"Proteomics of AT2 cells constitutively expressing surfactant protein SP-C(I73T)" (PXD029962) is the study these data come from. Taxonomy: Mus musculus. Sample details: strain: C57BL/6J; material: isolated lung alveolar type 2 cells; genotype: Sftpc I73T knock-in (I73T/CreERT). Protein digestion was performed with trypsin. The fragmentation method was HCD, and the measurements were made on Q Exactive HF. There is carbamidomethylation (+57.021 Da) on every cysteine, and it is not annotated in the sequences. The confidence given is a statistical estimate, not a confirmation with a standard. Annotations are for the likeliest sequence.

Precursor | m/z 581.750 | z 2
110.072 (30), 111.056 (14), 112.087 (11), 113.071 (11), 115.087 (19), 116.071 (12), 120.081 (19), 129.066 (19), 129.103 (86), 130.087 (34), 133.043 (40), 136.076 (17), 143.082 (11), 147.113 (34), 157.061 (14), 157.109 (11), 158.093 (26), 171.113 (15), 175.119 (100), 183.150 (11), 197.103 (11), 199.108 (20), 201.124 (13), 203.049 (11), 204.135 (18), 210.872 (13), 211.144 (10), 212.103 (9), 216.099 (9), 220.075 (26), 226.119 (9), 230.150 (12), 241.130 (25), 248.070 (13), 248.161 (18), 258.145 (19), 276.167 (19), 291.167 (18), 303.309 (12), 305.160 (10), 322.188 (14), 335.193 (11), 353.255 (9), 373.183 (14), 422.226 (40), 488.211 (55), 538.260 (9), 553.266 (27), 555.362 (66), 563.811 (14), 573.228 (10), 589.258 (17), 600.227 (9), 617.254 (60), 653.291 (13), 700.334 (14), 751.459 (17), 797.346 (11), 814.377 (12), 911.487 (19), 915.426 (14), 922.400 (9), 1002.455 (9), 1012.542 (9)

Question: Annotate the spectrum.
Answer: {"y1 +K": 147.113, "y2 +T": 248.161, "y3 +S": 335.193, "y4 +S": 422.226, "y5 +M": 553.266, "y6 +F": 700.334, "y7 +N": 814.377, "y8 +T": 915.426, "y9 +S": 1002.455, "b2 +CS": 248.070, "y1-H2O": 129.103, "y1-NH3": 130.087, "y2-H2O": 230.150, "y7-NH3": 797.346, "a1": 133.043, "a2": 220.075, "imm F": 120.081}

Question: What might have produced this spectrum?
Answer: CSTNFMSSTK (99%)

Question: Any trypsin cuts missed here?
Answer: Zero missed sites.

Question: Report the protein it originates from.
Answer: E3 ubiquitin-protein ligase UBR1 (Ubr1, O70481), residues 574 to 583.

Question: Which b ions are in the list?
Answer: b2.

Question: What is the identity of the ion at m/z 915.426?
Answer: The ion y8 accounts for m/z 915.426: the last 8 residues (TNFMSSTK), charge 1+.